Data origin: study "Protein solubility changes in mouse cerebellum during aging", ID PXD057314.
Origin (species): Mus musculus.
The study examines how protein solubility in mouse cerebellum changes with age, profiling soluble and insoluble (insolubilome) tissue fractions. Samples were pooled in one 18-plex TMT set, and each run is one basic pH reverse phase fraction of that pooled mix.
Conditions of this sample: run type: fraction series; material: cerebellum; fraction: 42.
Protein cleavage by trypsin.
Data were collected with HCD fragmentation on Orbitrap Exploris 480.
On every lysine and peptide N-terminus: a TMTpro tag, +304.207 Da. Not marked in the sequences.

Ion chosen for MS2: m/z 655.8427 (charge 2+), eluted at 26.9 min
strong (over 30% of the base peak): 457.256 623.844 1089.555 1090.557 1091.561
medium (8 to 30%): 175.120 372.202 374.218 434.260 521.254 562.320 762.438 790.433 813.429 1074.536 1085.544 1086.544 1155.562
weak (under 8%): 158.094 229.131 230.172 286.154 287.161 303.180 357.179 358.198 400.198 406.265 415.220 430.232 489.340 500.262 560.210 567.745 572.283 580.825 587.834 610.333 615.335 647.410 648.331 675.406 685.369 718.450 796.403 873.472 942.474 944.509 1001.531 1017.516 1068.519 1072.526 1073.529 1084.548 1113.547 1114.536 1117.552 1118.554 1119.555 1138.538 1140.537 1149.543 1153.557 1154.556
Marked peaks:
y1-NH3: 158.09
y1: 175.12
y2-NH3: 229.13
y3-NH3: 286.15
y3: 303.18
y4: 374.22
a1: 406.27
b1: 434.26
y5-CH4SO: 457.26
y5: 521.25
b2: 562.32
y6-CH4SO: 572.28
prec-CH4SO^2+: 623.84
a3: 647.41
b3: 675.41
y7-CH4SO: 685.37
a4: 762.44
b4: 790.43
y8-CH4SO: 813.43
b5-CH4SO: 873.47
b6-CH4SO: 944.51
b7-CH4SO: 1001.53
b8-H2O: 1118.55
b8-H2O 13C: 1119.56
Best hit: EQLDM[+15.9949]AGAR
Confidence: 0.99
Next best: nothing close
Elemental formula: C47[13C]7H92N14[15N]2O19S
Calculated mass: 1309.6621 Da
Precursor error: +6.7 ppm
Protein: Dynactin subunit 1 (Dctn1, O08788)
Location: 487-495
Taxon: Mus musculus
Measured neutral mass: 1309.671 Da